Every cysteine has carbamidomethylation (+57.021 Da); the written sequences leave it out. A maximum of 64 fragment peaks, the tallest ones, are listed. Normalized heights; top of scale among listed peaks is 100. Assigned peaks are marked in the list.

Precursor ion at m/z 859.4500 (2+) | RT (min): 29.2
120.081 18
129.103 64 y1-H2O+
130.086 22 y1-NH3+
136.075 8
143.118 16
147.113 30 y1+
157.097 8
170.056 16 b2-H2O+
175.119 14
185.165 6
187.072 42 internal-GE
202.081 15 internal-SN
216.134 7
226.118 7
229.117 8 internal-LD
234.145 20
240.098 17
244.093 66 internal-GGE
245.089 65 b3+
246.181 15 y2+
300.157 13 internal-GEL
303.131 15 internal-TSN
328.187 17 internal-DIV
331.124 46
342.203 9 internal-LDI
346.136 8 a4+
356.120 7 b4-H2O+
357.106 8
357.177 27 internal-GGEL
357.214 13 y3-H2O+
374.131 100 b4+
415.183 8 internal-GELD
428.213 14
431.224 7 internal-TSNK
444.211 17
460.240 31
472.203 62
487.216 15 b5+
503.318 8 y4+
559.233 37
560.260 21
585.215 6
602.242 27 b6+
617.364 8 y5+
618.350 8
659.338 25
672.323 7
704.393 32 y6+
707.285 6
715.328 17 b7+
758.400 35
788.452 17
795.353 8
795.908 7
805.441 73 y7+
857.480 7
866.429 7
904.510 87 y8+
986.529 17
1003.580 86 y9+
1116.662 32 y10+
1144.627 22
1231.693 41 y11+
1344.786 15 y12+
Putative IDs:
- (+43.01)-SGGELDIVVTSNKEVK: 99%
Elemental formula: C72H124N20O28; Share of listed intensity explained: 65%; Backbone bonds with an ion: 12 of 15; Protein: Protein PRRC1 (PRRC1, Q96M27); Protein's organism: Homo sapiens; Residues whose order the peaks leave open: S1-G3, K13-E14

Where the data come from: organism=Homo sapiens. The sample: material: lung tissue; clinical group: lung squamous cell carcinoma tumor; method: label-free LC-MS/MS, Q Exactive, basic reversed-phase fractionation; fraction: bRPLC fraction 06. Digestion enzyme: trypsin. Fragmentation | HCD.